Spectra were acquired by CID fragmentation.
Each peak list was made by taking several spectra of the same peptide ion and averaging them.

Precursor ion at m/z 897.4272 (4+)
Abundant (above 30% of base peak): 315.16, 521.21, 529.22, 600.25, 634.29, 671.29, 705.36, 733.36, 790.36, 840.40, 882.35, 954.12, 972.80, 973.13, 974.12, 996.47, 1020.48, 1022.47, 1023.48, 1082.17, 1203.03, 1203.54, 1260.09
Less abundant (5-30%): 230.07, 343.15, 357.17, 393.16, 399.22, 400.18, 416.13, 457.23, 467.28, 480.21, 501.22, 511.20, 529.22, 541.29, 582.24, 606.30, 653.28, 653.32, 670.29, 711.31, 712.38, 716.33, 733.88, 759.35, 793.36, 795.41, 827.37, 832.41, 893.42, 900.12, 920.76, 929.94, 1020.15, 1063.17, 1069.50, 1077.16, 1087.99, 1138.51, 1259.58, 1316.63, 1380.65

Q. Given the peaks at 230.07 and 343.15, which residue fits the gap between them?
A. The gap is 113.08, which matches leucine or isoleucine (L/I), residue mass 113.08.

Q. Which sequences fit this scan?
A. {"GGDLGEAAGVELLETMGEGHVFFLFKPDC[+57.0215]YEAK": "99%"}

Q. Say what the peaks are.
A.
b3 230.07
a4 315.16
b4 343.15
internal-AGVE 357.17
y6(2+) 393.16
internal-GVEL 399.22
b5 400.18
a6 501.22
b6-18 511.20
b6 529.22
b7-18 582.24
b7 600.25
b8-18 653.28
y5 670.29
b8 671.29
y19(3+) 759.35
b10 827.37
y13(2+) 832.41
y7 882.35
y23(3+) 920.76
y25(3+) 972.80
b28(3+) 973.13
y26(3+) 996.47
y27(3+) 1020.15
y27(3+) 13C 1020.48
y17(2+) 1022.47
y28(3+) 1063.17
b12 1069.50
y29(3+) 1082.17
y18(2+) 1087.99
y19(2+) 1138.51
y20(2+) 1203.03
y20(2+) 13C 1203.54
y21(2+) 1259.58
y21(2+) 13C 1260.09
y23(2+) 1380.65

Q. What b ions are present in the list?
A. b3, b4, b5, b6, b7, b8, b10, b12 and b28.

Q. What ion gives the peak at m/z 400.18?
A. It is b5 at m/z 400.18: the first 5 residues (GGDLG), charge 1+.

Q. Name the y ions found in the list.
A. y5, y6, y7, y13, y17, y18, y19, y20, y21, y23, y25, y26, y27, y28 and y29.